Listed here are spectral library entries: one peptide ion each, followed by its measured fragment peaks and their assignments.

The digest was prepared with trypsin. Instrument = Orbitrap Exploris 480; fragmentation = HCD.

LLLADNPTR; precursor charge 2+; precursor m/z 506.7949
101.072	49
102.055	27
110.072	31
118.708	19
120.081	30
124.446	21
129.103	197
130.088	28
136.077	33
147.114	135
157.099	27
157.135	81 [internal-LA-CO]
173.130	69
175.120	85 [y1]
185.130	71 [internal-LA]
199.182	647 [a2]
227.177	360 [b2]
227.204	28
228.176	43
233.166	131
246.183	365
246.212	29
261.161	255
306.163	37
321.081	22
340.259	34 [b3]
356.195	48 [y3-NH3]
356.725	45
359.268	25
360.232	45
373.221	71 [y3]
387.277	22
470.242	24 [y4-NH3]
471.295	63
486.338	27
487.265	261 [y4]
488.259	49
501.283	32
602.293	253 [y5]
609.839	25
615.390	30
673.329	572 [y6]
712.444	40
717.431	22
724.439	31
769.448	79
786.230	50
786.415	999 [y7]
899.500	134 [y8]
Probability: 99%

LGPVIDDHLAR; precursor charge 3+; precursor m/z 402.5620
102.056	82
108.270	30
110.072	102 [Imm-H]
127.087	360 [internal-GP-CO]
129.104	53
143.119	180 [a2]
155.082	518 [internal-GP]
158.094	33 [y1-NH3]
159.092	36
169.135	618 [internal-PV-CO]
171.114	246 [b2]
175.119	206 [y1]
185.165	159
185.415	30
197.130	359 [internal-PV]
226.157	131
229.126	32
246.157	297 [y2]
248.656	115 [y4 2+]
254.151	325 [internal-GPV]
288.648	38
297.163	37 [y5-H2O 2+]
306.169	341 [y5 2+]
325.172	42
339.170	43
339.241	60
339.855	56
345.860	714 [y9 3+]
345.910	48
359.243	398 [y3]
363.683	247 [y6 2+]
385.216	38
411.717	30
420.225	938 [y7 2+]
425.243	84 [internal-PVID]
432.250	130
453.770	72
460.758	35 [y8-H2O 2+]
467.767	93
469.759	560 [y8 2+]
470.757	65
474.270	36
488.286	37
489.653	31
496.301	413 [y4]
510.310	164
510.819	46
518.286	234 [y9 2+]
524.312	147
537.792	49 [y10-H2O 2+]
540.275	71
545.829	68
546.795	333 [y10 2+]
559.831	77
593.596	30
610.356	36
611.330	294 [y5]
624.850	63
674.332	33
709.339	43
726.357	999 [y6]
839.442	969 [y7]
938.511	272 [y8]
1228.893	34
Probability: 99%